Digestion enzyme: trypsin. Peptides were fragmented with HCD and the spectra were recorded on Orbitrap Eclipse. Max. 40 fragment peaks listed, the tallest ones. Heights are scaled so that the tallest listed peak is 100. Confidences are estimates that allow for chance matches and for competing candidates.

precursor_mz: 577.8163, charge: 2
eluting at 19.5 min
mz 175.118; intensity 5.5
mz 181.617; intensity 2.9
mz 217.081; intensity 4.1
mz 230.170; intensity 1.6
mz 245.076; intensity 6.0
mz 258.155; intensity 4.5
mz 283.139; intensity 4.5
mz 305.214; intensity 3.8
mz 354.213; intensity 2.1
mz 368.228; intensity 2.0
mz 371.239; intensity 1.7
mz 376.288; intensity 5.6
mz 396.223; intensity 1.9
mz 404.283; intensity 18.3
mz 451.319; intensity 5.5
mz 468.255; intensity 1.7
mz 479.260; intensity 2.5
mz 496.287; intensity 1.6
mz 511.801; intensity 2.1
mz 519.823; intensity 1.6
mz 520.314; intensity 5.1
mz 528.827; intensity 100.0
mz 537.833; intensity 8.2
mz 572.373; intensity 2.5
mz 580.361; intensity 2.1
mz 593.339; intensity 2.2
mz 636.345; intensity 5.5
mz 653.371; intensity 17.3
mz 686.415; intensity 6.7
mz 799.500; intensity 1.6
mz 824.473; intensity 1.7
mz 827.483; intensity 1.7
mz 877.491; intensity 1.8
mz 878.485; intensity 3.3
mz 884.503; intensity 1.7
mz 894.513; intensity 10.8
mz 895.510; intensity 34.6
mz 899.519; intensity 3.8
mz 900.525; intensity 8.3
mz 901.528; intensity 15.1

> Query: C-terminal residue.
R, arginine.

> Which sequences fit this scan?
1. [+304.2071]-VPANIT[+79.9663]R [98%]

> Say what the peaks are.
* 175.12 = y1
* 258.16 = y2-H3PO4
* 283.14 = PAN internal
* 305.21 = whole tag
* 371.24 = y3-H3PO4
* 376.29 = a1
* 396.22 = PANI internal
* 404.28 = b1
* 528.83 = precursor-H3PO4++
* 572.37 = b3
* 653.37 = y6-H3PO4
* 686.42 = b4
* 799.50 = b5

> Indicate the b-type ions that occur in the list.
b1, b3, b4 and b5.